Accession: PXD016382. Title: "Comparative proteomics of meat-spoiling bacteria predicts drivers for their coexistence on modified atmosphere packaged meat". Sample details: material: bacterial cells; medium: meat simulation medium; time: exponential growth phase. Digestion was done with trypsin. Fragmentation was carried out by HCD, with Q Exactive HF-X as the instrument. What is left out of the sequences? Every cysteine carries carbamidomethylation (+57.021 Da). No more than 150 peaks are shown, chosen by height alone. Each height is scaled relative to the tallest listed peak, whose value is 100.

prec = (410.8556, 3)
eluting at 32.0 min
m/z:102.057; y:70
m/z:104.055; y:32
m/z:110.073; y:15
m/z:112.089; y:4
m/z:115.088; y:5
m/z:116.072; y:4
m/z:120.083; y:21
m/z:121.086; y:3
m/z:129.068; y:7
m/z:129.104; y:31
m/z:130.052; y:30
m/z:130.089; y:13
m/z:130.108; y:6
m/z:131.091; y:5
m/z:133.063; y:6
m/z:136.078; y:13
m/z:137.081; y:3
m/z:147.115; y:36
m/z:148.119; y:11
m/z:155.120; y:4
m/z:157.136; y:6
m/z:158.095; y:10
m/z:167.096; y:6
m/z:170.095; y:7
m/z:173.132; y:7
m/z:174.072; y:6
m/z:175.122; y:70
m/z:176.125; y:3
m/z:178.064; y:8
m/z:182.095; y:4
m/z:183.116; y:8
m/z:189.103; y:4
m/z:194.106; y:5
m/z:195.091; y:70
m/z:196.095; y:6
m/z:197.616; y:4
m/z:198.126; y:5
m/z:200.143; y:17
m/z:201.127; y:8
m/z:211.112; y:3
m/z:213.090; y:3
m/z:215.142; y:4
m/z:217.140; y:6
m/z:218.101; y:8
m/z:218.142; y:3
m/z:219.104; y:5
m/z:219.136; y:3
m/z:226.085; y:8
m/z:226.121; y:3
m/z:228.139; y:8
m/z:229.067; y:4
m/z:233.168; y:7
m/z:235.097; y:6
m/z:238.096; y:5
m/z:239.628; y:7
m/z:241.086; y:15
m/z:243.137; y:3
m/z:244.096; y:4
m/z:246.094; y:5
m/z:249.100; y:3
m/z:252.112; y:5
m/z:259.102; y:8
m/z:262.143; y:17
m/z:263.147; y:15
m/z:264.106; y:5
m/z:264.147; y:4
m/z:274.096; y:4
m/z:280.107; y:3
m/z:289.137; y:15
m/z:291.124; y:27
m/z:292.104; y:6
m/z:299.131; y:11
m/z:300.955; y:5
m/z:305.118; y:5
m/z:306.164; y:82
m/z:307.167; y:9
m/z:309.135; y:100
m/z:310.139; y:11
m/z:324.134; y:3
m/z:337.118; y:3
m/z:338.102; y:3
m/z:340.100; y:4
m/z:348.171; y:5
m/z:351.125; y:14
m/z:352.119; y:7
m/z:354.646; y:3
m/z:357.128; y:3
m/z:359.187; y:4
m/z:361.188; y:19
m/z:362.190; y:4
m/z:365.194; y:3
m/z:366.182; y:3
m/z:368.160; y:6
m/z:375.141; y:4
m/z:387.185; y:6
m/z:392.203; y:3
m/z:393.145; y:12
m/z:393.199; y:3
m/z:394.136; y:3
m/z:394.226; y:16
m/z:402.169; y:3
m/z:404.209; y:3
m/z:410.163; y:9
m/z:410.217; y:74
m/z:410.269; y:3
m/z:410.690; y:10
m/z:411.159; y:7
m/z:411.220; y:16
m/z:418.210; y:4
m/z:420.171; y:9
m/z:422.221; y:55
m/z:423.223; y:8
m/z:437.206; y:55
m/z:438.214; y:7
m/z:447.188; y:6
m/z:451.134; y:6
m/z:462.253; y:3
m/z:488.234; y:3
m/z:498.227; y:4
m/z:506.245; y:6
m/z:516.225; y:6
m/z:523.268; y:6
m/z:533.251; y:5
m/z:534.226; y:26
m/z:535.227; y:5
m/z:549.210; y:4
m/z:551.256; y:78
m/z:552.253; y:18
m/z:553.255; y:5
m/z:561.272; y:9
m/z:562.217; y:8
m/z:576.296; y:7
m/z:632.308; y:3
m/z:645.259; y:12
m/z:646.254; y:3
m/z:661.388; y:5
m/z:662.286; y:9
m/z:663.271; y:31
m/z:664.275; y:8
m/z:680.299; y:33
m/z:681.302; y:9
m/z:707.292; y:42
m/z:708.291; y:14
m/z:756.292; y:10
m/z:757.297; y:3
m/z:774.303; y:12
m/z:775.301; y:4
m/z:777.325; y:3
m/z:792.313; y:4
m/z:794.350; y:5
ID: GHNLEENMMR
Estimated probability: 0.99
Formula: C48H79N17O17S2
Theoretical neutral mass: 1229.5281 Da
Matched intensity: 43%
Cleavages seen: 6 of 9
Stretches of unproven order: G1-H2, E5-N7
Ion assignments: 102.057 -> imm. E, 104.055 -> imm. M, 110.073 -> imm. H, 112.089 -> imm. R-NH3, 158.095 -> y1-NH3, 167.096 -> a2, 175.122 -> y1, 176.125 -> y1 isotope, 195.091 -> b2, 196.095 -> b2 isotope, 200.143 -> NL-CO internal, 215.142 -> LE-CO internal, 218.101 -> NM-CO internal, 226.085 -> EN-H2O internal, 228.139 -> NL internal, 243.137 -> LE internal, 244.096 -> EN internal, 246.094 -> NM internal, 252.112 -> HN internal, 289.137 -> y2-NH3, 291.124 -> b3-H2O, 306.164 -> y2, 307.167 -> y2 isotope, 309.135 -> b3, 310.139 -> b3 isotope, 357.128 -> ENM-H2O internal, 375.141 -> ENM internal, 394.226 -> a4, 404.209 -> b4-H2O, 422.221 -> b4, 423.223 -> b4 isotope, 437.206 -> y3, 438.214 -> y3 isotope, 533.251 -> b5-H2O, 534.226 -> y4-NH3, 535.227 -> y4-NH3 isotope, 777.325 -> b7-NH3, 792.313 -> y6-NH3, 794.350 -> b7